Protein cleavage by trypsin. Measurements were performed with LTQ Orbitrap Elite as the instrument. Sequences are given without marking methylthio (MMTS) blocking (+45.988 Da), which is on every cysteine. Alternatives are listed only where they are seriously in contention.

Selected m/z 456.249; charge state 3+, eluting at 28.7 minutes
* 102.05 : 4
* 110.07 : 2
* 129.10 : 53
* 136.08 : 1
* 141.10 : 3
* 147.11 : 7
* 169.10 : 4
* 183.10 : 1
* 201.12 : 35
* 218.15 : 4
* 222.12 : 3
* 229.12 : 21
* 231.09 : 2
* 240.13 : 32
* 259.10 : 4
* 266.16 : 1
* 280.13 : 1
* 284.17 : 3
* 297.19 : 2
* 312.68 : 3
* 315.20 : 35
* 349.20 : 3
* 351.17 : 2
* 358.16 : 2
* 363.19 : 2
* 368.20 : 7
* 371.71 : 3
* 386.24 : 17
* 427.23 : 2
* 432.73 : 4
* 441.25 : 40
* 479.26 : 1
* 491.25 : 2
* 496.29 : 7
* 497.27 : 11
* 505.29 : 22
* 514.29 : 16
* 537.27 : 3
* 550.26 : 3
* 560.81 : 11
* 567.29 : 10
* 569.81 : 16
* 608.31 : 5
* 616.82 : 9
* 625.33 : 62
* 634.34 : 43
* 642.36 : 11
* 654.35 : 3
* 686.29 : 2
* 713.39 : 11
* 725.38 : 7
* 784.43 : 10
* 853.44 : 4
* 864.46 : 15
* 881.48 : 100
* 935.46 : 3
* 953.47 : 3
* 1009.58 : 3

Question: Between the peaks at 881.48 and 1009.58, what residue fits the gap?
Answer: Here the gap is 128.10, a match for lysine (K) with its residue mass of 128.09.

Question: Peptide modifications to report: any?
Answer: Yep: deamidation on Q3.

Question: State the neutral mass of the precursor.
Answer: 1365.725 Da, calculated as (m/z − 1.00728) × 3.

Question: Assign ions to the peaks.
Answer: 147.11 [y(1)], 218.15 [y(2)], 315.20 [y(3)], 386.24 [y(4)], 642.36 [y(6)], 713.39 [y(7)], 784.43 [y(8)], 881.48 [y(9)], 441.25 [y(9)++], 1009.58 [y(10)], 505.29 [y(10)++], 569.81 [y(11)++], 634.34 [y(12)++], 229.12 [b(2)], 358.16 [b(3)], 654.35 [b(6)], 725.38 [b(7)], 363.19 [b(7)++], 853.44 [b(8)], 427.23 [b(8)++], 491.25 [b(9)++], 129.10 [y(1)-H2O], 297.19 [y(3)-H2O], 497.27 [y(5)-NH3], 625.33 [y(6)-NH3], 864.46 [y(9)-NH3], 432.73 [y(9)-NH3++], 201.12 [a(2)], 141.10 [internal PA-CO], 169.10 [internal PA], 240.13 [internal PAA], 567.29 [internal PAAQQA], 102.05 [immonium E]

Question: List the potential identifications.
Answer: VEQ(+0.98)KPAAQQAPAK (confident)

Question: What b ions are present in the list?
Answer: b2, b3, b6, b7, b8 and b9.